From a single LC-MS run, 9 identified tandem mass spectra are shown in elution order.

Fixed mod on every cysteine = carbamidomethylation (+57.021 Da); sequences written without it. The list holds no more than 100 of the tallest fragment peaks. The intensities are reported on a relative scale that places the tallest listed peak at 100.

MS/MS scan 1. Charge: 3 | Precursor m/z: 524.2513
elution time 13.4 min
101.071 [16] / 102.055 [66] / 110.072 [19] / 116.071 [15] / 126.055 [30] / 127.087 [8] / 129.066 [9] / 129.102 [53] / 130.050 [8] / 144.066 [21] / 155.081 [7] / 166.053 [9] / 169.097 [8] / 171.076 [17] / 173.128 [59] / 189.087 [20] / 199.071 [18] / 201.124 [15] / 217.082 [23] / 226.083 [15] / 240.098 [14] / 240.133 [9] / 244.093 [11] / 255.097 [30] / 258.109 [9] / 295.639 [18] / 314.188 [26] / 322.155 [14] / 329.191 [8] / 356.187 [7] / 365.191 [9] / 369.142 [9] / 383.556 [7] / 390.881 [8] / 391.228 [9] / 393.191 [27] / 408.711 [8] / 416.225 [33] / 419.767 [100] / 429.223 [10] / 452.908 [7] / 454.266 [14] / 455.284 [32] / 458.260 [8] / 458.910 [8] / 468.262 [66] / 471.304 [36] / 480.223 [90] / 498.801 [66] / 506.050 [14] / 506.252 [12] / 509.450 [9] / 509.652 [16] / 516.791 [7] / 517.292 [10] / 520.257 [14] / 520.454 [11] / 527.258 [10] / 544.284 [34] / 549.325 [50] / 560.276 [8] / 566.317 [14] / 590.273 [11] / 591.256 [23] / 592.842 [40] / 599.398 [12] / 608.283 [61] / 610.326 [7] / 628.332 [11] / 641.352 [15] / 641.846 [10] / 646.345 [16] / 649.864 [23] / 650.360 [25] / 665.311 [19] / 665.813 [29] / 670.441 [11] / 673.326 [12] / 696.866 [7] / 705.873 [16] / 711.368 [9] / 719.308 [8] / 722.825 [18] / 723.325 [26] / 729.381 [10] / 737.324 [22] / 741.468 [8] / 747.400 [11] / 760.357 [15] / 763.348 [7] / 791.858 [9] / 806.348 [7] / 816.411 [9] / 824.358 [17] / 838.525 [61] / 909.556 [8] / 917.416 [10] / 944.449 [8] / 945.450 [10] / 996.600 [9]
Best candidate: SLKESTTSEQSARM[+15.9949]
Match probability: 99%
Also possible: none close
Theoretical neutral mass: 1569.7305 Da; Precursor mass error: +1.0 ppm; Taxon: Homo sapiens; Order not fixed by the main ion series: S1-L2, K3-E4, S5-T6
Peak assignments:
| m/z | ion |
|---|---|
| 101.071 | Q immonium |
| 102.055 | E immonium |
| 166.053 | y1+ |
| 173.128 | a2+ |
| 201.124 | b2+ |
| 295.639 | y5-H2O++ |
| 322.155 | y2+ |
| 329.191 | y3-CH4SO+ |
| 365.191 | b7-H2O++ |
| 393.191 | y3+ |
| 408.711 | b8-H2O++ |
| 416.225 | y4-CH4SO+ |
| 458.260 | b4+ |
| 480.223 | y4+ |
| 544.284 | y5-CH4SO+ |
| 590.273 | y5-H2O+ |
| 591.256 | y5-NH3+ |
| 608.283 | y5+ |
| 628.332 | b6-H2O+ |
| 646.345 | b6+ |
| 673.326 | y6-CH4SO+ |
| 719.308 | y6-H2O+ |
| 729.381 | b7-H2O+ |
| 737.324 | y6+ |
| 747.400 | b7+ |
| 760.357 | y7-CH4SO+ |
| 806.348 | y7-H2O+ |
| 816.411 | b8-H2O+ |
| 824.358 | y7+ |
| 945.450 | b9-H2O+ |

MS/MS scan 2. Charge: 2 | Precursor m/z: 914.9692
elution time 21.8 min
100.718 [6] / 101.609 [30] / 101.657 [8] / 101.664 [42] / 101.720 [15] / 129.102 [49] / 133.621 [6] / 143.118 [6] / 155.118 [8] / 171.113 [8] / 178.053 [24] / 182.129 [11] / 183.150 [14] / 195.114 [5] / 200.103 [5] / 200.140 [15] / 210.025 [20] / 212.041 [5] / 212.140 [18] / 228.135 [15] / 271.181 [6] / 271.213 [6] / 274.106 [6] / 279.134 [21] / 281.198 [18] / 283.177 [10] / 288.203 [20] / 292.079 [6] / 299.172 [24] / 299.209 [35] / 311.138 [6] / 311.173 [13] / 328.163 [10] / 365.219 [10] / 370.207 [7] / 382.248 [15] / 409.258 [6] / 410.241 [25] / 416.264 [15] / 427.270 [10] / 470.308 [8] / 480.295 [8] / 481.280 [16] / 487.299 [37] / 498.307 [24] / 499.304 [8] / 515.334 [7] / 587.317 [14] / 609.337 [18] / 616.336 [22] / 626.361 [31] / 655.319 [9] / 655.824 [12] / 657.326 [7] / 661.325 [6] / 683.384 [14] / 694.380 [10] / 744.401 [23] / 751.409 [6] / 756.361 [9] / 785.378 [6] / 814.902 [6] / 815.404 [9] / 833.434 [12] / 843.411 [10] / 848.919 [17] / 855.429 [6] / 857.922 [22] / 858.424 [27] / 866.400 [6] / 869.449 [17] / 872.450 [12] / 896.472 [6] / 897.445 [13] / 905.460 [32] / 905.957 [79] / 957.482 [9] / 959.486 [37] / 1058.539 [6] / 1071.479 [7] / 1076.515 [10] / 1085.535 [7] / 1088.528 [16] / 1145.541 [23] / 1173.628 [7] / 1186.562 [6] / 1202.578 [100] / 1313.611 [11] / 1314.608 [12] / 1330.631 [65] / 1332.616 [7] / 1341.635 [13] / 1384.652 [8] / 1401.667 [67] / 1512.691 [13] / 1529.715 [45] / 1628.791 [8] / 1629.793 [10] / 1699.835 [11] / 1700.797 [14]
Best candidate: KAVQAQGGESQQEAQRL isolated at M+1
Match probability: 99%
Also possible: none close
Theoretical neutral mass: 1826.9235 Da; Taxon: Homo sapiens; Order not fixed by the main ion series: none
Peak assignments:
| m/z | ion |
|---|---|
| 143.118 | internal AV-CO |
| 171.113 | internal AV |
| 182.129 | b2-H2O+ |
| 200.103 | internal QA |
| 200.140 | b2+ |
| 228.135 | internal VQ |
| 271.181 | y2-NH3+ |
| 271.213 | a3+ |
| 281.198 | b3-H2O+ |
| 288.203 | y2+ |
| 299.172 | internal AVQ |
| 299.209 | b3+ |
| 328.163 | internal QAQ |
| 370.207 | internal AVQA |
| 409.258 | b4-H2O+ |
| 410.241 | b4-NH3+ |
| 416.264 | y3+ |
| 427.270 | b4+ |
| 470.308 | a5+ |
| 480.295 | b5-H2O+ |
| 481.280 | b5-NH3+ |
| 487.299 | y4+ |
| 498.307 | b5+ |
| 609.337 | b6-NH3+ |
| 616.336 | y5+ |
| 626.361 | b6+ |
| 683.384 | b7+ |
| 744.401 | y6+ |
| 756.361 | y14-H2O++ |
| 814.902 | y15++ |
| 815.404 | y15++ isotope |
| 848.919 | b16++ |
| 855.429 | y7-NH3+ |
| 869.449 | b9+ |
| 872.450 | y7+ |
| 905.460 | prec-H2O++ |
| 905.957 | prec-NH3++ |
| 959.486 | y8+ |
| 1088.528 | y9+ |
| 1145.541 | y10+ |
| 1202.578 | y11+ |
| 1313.611 | y12-NH3+ |
| 1314.608 | y12-NH3+ isotope |
| 1330.631 | y12+ |
| 1341.635 | b13+ |
| 1384.652 | y13-NH3+ |
| 1401.667 | y13+ |
| 1512.691 | y14-NH3+ |
| 1529.715 | y14+ |
| 1628.791 | y15+ |
| 1629.793 | y15+ isotope |
| 1699.835 | y16+ |

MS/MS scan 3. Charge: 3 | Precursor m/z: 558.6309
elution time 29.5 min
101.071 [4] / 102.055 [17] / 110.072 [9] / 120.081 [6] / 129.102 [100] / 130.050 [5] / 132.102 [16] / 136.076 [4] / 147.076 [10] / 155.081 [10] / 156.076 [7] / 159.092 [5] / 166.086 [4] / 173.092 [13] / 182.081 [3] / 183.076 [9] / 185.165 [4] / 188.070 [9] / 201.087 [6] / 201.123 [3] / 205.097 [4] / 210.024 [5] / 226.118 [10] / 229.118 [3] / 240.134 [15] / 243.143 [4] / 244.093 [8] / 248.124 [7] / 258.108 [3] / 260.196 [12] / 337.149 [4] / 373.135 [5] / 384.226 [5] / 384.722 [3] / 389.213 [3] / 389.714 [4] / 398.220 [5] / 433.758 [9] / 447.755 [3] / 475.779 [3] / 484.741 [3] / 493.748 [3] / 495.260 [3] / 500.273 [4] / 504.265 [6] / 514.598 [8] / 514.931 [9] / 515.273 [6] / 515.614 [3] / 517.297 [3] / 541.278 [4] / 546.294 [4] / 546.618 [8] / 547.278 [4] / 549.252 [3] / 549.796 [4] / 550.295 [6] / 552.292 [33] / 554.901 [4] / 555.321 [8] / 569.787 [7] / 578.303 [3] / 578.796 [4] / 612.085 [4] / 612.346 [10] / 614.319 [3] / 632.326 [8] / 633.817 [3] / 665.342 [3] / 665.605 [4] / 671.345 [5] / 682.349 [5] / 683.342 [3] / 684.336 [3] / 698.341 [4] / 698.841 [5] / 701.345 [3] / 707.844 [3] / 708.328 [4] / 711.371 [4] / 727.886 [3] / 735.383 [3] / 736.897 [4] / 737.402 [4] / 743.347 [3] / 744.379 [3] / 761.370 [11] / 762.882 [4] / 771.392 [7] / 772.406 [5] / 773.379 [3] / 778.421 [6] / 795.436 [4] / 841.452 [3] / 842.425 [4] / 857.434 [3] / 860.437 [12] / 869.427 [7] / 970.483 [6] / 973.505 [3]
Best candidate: EAENKKLVEDQEKL isolated at M+1
Match probability: 99%
Also possible: none close
Theoretical neutral mass: 1671.8679 Da; Taxon: Homo sapiens; Order not fixed by the main ion series: E1-A2, E3-L7, Q11-E12
Peak assignments:
| m/z | ion |
|---|---|
| 101.071 | Q immonium |
| 102.055 | a1+ |
| 132.102 | y1+ |
| 173.092 | a2+ |
| 183.076 | b2-H2O+ |
| 201.087 | b2+ |
| 260.196 | y2+ |
| 373.135 | internal EDQ |
| 398.220 | b7-H2O++ |
| 447.755 | b8-H2O++ |
| 500.273 | y4-NH3+ |
| 517.297 | y4+ |
| 552.292 | prec-H2O+++ |
| 569.787 | b10-H2O++ |
| 578.796 | b10++ |
| 614.319 | y5-H2O+ |
| 632.326 | y5+ |
| 633.817 | b11-H2O++ |
| 682.349 | b6-H2O+ |
| 683.342 | b6-NH3+ |
| 698.341 | b12-H2O++ |
| 698.841 | b12-NH3++ |
| 727.886 | y12-H2O++ |
| 736.897 | y12++ |
| 737.402 | y12++ isotope |
| 743.347 | y6-H2O+ |
| 761.370 | y6+ |
| 762.882 | b13-NH3++ |
| 771.392 | b13++ |
| 795.436 | b7-H2O+ |
| 842.425 | y7-H2O+ |
| 860.437 | y7+ |

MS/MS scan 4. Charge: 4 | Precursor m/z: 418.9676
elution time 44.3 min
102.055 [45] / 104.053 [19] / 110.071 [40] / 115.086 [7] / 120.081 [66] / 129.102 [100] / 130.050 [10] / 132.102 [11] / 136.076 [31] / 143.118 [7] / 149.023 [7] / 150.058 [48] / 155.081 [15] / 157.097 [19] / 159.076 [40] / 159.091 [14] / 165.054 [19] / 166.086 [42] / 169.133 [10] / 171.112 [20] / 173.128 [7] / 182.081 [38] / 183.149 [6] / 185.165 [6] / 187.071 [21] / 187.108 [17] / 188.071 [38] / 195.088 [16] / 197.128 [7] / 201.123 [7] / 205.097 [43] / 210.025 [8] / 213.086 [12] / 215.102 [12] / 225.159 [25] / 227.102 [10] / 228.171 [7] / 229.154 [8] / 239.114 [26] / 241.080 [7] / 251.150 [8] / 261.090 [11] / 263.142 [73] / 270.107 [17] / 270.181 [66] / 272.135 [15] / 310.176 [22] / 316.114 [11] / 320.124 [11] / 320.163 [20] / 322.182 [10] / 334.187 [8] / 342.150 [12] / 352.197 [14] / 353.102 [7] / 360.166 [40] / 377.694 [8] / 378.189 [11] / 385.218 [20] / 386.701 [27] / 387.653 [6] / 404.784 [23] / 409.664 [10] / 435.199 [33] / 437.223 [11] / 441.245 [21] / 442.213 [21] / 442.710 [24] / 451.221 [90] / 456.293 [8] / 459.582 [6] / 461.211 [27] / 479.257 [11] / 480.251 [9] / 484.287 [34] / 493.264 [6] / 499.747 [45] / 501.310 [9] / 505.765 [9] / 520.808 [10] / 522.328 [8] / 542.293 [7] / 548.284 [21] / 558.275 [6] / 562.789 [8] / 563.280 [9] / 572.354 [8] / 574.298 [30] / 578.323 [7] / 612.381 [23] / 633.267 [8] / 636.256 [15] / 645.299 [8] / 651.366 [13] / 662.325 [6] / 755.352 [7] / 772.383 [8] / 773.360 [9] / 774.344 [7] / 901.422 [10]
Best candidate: KGRTAEEEPVITHGF isolated at M+2
Match probability: 99%
Also possible: none close
Theoretical neutral mass: 1669.8424 Da; Taxon: Homo sapiens; Order not fixed by the main ion series: K1-E6, H13-G14
Peak assignments:
| m/z | ion |
|---|---|
| 102.055 | E immonium |
| 110.071 | H immonium |
| 120.081 | F immonium |
| 166.086 | y1+ |
| 205.097 | y2-H2O+ |
| 322.182 | b6++ |
| 334.187 | internal ITH-H2O |
| 352.197 | internal ITH |
| 360.166 | y3+ |
| 377.694 | b7-H2O++ |
| 378.189 | b7-NH3++ |
| 386.701 | b7++ |
| 442.213 | b8-H2O++ |
| 442.710 | b8-NH3++ |
| 451.221 | b8++ |
| 461.211 | y4+ |
| 499.747 | b9++ |
| 574.298 | y5+ |
| 772.383 | b7+ |
| 901.422 | b8+ |

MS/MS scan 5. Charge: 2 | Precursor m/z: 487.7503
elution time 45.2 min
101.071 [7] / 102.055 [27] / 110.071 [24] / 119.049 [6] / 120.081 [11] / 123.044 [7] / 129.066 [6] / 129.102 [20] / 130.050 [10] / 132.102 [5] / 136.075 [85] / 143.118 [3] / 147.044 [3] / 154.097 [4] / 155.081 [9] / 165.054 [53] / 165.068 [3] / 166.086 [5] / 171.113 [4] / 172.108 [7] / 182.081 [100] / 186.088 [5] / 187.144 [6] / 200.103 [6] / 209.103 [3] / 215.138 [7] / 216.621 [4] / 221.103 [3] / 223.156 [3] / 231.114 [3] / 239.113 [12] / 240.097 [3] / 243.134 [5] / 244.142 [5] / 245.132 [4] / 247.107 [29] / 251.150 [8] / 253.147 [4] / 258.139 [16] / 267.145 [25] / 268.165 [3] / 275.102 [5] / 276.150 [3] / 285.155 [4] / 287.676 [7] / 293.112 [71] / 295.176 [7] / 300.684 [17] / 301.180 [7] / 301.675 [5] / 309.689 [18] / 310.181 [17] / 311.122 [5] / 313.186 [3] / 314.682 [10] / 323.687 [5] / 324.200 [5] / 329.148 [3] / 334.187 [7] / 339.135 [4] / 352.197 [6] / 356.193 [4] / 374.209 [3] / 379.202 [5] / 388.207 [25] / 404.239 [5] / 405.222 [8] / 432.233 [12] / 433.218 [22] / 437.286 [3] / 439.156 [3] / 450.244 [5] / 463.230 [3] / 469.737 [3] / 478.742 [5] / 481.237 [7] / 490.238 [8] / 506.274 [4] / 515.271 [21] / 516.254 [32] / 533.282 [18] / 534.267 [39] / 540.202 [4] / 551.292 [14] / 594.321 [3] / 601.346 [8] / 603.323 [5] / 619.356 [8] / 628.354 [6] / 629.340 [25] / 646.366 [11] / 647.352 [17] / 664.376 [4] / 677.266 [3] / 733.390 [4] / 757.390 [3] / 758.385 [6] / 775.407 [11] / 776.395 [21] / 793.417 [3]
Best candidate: QAIHTIEY
Match probability: 99%
Also possible: none close
Theoretical neutral mass: 973.4869 Da; Precursor mass error: -0.9 ppm; Order not fixed by the main ion series: Q1-A2
Peak assignments:
| m/z | ion |
|---|---|
| 101.071 | a1+ |
| 102.055 | E immonium |
| 110.071 | H immonium |
| 136.075 | Y immonium |
| 172.108 | a2+ |
| 182.081 | y1+ |
| 187.144 | internal TI-CO |
| 200.103 | b2+ |
| 215.138 | internal TI |
| 216.621 | b4-H2O++ |
| 221.103 | internal HT-H2O |
| 223.156 | internal IH-CO |
| 239.113 | internal HT |
| 243.134 | internal IE |
| 251.150 | internal IH |
| 267.145 | b5-H2O++ |
| 276.150 | b5++ |
| 293.112 | y2-H2O+ |
| 295.176 | b3-H2O+ |
| 311.122 | y2+ |
| 313.186 | b3+ |
| 323.687 | b6-H2O++ |
| 334.187 | internal IHT-H2O |
| 352.197 | internal IHT |
| 432.233 | b4-H2O+ |
| 433.218 | b4-NH3+ |
| 450.244 | b4+ |
| 478.742 | prec-H2O++ |
| 481.237 | internal HTIE |
| 533.282 | b5-H2O+ |
| 534.267 | b5-NH3+ |
| 551.292 | b5+ |
| 646.366 | b6-H2O+ |
| 647.352 | b6-NH3+ |
| 664.376 | b6+ |
| 757.390 | y6-H2O+ |
| 776.395 | b7-NH3+ |
| 793.417 | b7+ |

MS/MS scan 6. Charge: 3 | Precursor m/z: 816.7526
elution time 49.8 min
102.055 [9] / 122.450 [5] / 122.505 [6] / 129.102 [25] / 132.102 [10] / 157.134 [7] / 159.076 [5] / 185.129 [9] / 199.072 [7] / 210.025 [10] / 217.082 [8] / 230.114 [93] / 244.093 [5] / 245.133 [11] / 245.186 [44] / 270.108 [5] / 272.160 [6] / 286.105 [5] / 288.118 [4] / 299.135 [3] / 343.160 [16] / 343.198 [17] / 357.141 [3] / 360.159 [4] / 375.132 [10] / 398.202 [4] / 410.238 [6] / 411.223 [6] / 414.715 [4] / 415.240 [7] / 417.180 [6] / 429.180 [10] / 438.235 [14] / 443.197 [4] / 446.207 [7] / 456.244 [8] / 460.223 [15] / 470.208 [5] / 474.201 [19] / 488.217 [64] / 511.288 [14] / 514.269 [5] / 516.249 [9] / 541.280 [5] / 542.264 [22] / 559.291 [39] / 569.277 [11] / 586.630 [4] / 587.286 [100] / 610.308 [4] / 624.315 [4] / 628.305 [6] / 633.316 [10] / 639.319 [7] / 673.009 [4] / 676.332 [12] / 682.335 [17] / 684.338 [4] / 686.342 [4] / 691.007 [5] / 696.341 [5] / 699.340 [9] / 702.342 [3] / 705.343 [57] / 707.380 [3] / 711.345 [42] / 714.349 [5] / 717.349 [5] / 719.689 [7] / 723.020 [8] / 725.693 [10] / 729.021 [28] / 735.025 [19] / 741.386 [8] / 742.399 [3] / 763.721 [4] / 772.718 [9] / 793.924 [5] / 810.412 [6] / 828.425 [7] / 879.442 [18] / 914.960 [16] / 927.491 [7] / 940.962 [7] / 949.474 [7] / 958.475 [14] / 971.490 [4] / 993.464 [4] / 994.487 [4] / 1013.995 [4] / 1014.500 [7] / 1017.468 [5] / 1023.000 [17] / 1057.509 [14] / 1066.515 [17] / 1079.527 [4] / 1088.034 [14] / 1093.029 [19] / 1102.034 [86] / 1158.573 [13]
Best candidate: KAGQENISVSKRDTAGDASESALL isolated at M+1
Match probability: 99%
Also possible: none close
Theoretical neutral mass: 2446.2300 Da; Taxon: Homo sapiens; Order not fixed by the main ion series: K1-N6, S10-D13, T14-D17
Peak assignments:
| m/z | ion |
|---|---|
| 102.055 | E immonium |
| 132.102 | y1+ |
| 230.114 | internal TAG |
| 244.093 | internal AGD |
| 245.186 | y2+ |
| 270.108 | internal DTA-H2O |
| 272.160 | internal SAL |
| 288.118 | internal DTA |
| 414.715 | b8++ |
| 628.305 | b6+ |
| 707.380 | b13++ |
| 741.386 | b7+ |
| 810.412 | y16++ |
| 828.425 | b8+ |
| 879.442 | b17++ |
| 914.960 | b18++ |
| 927.491 | b9+ |
| 949.474 | b19-H2O++ |
| 958.475 | b19++ |
| 1013.995 | b20-H2O++ |
| 1014.500 | b20-H2O++ isotope |
| 1023.000 | b20++ |
| 1057.509 | b21-H2O++ |
| 1066.515 | b21++ |
| 1093.029 | b22-H2O++ |
| 1102.034 | b22++ |
| 1158.573 | b23++ |

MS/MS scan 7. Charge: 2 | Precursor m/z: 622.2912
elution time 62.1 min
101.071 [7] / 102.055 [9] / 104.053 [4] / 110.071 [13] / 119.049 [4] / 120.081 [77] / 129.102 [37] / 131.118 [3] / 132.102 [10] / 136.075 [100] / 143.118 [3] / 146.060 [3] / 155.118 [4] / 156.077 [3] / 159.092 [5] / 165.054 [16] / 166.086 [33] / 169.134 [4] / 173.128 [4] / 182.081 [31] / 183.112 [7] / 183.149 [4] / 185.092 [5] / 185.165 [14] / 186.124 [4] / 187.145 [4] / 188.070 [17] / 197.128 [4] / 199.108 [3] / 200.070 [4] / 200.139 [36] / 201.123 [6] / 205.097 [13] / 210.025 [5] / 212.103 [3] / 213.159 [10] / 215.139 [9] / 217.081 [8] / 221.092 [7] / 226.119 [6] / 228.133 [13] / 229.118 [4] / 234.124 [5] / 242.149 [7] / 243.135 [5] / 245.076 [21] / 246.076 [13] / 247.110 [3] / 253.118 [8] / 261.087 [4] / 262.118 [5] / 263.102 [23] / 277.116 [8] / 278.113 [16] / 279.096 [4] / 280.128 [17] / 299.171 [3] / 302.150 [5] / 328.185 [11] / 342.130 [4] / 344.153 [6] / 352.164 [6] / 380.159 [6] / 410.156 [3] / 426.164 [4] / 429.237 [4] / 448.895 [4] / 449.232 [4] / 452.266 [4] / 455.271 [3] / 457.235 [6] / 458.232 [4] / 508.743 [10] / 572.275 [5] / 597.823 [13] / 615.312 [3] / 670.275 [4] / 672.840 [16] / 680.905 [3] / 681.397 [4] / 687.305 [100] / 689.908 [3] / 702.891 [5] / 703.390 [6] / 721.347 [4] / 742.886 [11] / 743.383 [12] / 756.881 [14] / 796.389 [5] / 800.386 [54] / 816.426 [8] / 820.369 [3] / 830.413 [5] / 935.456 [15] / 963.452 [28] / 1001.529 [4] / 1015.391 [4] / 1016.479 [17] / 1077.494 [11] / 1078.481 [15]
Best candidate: RATENDIYNF isolated at M+1
Match probability: 99%
Also possible: none close
Theoretical neutral mass: 1241.5677 Da; Order not fixed by the main ion series: R1-E4
Peak assignments:
| m/z | ion |
|---|---|
| 102.055 | E immonium |
| 120.081 | F immonium |
| 136.075 | Y immonium |
| 166.086 | y1+ |
| 201.123 | internal DI-CO |
| 229.118 | internal DI |
| 262.118 | y2-H2O+ |
| 263.102 | y2-NH3+ |
| 278.113 | internal YN |
| 280.128 | y2+ |
| 344.153 | b6++ |
| 426.164 | y3-NH3+ |
| 458.232 | b4+ |
| 572.275 | b5+ |
| 670.275 | b6-NH3+ |
| 687.305 | b6+ |
| 800.386 | b7+ |
| 935.456 | a8+ |
| 963.452 | b8+ |
| 1077.494 | b9+ |

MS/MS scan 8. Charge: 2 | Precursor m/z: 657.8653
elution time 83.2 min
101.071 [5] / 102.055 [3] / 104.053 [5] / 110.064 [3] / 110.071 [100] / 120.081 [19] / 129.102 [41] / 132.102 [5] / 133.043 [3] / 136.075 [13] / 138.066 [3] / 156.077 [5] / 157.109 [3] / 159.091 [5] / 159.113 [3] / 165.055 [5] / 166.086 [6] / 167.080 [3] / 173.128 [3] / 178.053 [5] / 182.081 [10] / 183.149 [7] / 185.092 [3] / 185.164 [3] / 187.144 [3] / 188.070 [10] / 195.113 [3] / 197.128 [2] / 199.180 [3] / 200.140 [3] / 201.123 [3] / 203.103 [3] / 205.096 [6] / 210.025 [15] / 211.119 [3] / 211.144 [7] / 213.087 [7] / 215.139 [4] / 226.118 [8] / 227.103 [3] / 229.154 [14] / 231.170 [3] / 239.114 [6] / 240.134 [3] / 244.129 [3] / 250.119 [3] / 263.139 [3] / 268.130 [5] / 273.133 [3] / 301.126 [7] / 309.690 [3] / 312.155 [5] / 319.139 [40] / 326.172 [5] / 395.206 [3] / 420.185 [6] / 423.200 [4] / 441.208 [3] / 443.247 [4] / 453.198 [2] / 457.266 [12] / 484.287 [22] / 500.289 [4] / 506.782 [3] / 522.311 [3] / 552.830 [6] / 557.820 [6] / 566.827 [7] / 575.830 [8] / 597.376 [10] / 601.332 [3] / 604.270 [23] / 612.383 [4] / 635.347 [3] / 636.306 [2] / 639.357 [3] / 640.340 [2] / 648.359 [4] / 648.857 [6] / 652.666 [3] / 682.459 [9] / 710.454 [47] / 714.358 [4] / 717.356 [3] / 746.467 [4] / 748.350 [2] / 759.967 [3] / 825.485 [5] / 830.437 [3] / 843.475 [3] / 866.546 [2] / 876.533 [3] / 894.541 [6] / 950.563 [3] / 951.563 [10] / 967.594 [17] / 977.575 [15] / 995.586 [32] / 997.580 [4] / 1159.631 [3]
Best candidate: RLVDLLPSTHY isolated at M+1
Match probability: 99%
Also possible: none close
Theoretical neutral mass: 1312.7139 Da; Taxon: Homo sapiens; Order not fixed by the main ion series: R1-D4, P7-S8
Peak assignments:
| m/z | ion |
|---|---|
| 110.071 | H immonium |
| 136.075 | Y immonium |
| 167.080 | internal PS-H2O |
| 182.081 | y1+ |
| 183.149 | internal LP-CO |
| 185.092 | internal PS |
| 211.119 | internal TH-CO |
| 211.144 | internal LP |
| 239.114 | internal TH |
| 301.126 | y2-H2O+ |
| 319.139 | y2+ |
| 420.185 | y3+ |
| 423.200 | internal PSTH |
| 484.287 | b4+ |
| 557.820 | b10-H2O++ |
| 566.827 | b10++ |
| 597.376 | b5+ |
| 604.270 | y5+ |
| 648.359 | prec-H2O++ |
| 648.857 | prec-H2O++ isotope |
| 682.459 | a6+ |
| 710.454 | b6+ |
| 717.356 | y6+ |
| 830.437 | y7+ |
| 866.546 | a8+ |
| 876.533 | b8-H2O+ |
| 894.541 | b8+ |
| 967.594 | a9+ |
| 977.575 | b9-H2O+ |
| 995.586 | b9+ |

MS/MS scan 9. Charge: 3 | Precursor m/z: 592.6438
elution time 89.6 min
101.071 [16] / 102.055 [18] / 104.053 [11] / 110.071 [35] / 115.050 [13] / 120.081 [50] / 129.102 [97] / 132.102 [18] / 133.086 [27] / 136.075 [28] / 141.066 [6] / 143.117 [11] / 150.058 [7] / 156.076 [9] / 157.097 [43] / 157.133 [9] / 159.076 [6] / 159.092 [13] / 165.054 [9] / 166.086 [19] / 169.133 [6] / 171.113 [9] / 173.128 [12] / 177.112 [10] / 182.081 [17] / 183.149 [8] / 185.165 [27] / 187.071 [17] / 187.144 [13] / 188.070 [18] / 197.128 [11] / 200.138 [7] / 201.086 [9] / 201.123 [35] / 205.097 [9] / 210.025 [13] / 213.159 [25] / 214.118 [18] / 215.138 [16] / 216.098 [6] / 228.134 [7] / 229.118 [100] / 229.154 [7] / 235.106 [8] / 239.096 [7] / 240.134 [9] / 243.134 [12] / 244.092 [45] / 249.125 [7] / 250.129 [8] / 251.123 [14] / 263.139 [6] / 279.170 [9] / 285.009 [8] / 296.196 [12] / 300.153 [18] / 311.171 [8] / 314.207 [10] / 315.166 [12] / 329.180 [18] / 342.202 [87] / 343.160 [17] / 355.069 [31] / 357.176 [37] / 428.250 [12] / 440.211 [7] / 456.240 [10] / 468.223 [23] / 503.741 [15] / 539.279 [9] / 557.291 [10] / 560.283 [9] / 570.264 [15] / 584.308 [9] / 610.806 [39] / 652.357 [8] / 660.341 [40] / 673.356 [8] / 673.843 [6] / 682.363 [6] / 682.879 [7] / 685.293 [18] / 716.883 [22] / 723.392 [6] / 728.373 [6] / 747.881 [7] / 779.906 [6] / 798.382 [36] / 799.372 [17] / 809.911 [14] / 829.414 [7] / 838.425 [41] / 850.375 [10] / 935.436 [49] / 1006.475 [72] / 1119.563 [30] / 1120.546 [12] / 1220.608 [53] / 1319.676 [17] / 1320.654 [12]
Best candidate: VGGEIVTIAHLDRTMY isolated at M+1
Match probability: 99%
Also possible: none close
Theoretical neutral mass: 1773.9084 Da; Taxon: Homo sapiens; Order not fixed by the main ion series: R13-M15
Peak assignments:
| m/z | ion |
|---|---|
| 102.055 | E immonium |
| 104.053 | M immonium |
| 110.071 | H immonium |
| 115.050 | internal GG |
| 129.102 | a2+ |
| 136.075 | Y immonium |
| 157.097 | b2+ |
| 159.076 | internal GE-CO |
| 173.128 | internal VT-CO |
| 182.081 | y1+ |
| 185.165 | internal IV-CO |
| 187.071 | internal GE |
| 187.144 | internal TI-CO |
| 197.128 | internal TI-H2O |
| 201.123 | internal VT |
| 213.159 | internal IV |
| 214.118 | b3+ |
| 215.138 | internal TI |
| 229.118 | internal LD |
| 243.134 | internal EI |
| 244.092 | internal GGE |
| 296.196 | internal IVT-H2O |
| 300.153 | internal GEI |
| 314.207 | internal IVT |
| 315.166 | a4+ |
| 342.202 | internal EIV |
| 343.160 | b4+ |
| 357.176 | internal GGEI |
| 428.250 | a5+ |
| 456.240 | b5+ |
| 468.223 | y7++ |
| 503.741 | y8++ |
| 560.283 | y9++ |
| 570.264 | y4+ |
| 610.806 | y10++ |
| 660.341 | y11++ |
| 685.293 | y5+ |
| 716.883 | y12++ |
| 723.392 | b14-NH3++ |
| 798.382 | y6+ |
| 809.911 | y14++ |
| 829.414 | y15-H2O++ |
| 838.425 | y15++ |
| 935.436 | y7+ |
| 1006.475 | y8+ |
| 1119.563 | y9+ |
| 1220.608 | y10+ |
| 1319.676 | y11+ |

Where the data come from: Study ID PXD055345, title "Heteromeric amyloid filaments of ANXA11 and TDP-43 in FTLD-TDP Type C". Sample species: Homo sapiens. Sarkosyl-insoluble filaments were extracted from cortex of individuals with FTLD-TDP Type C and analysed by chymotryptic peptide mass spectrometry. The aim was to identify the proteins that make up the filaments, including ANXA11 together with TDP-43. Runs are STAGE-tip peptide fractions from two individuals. Sample conditions: material: prefrontal cortex, sarkosyl-insoluble filament extract; clinical group: FTLD-TDP type C; extract: sarkosyl-insoluble, chymotrypsin digest; fraction: 1. Protein digestion was performed with chymotrypsin. Precursors were fragmented using HCD; instrument: Q Exactive Plus.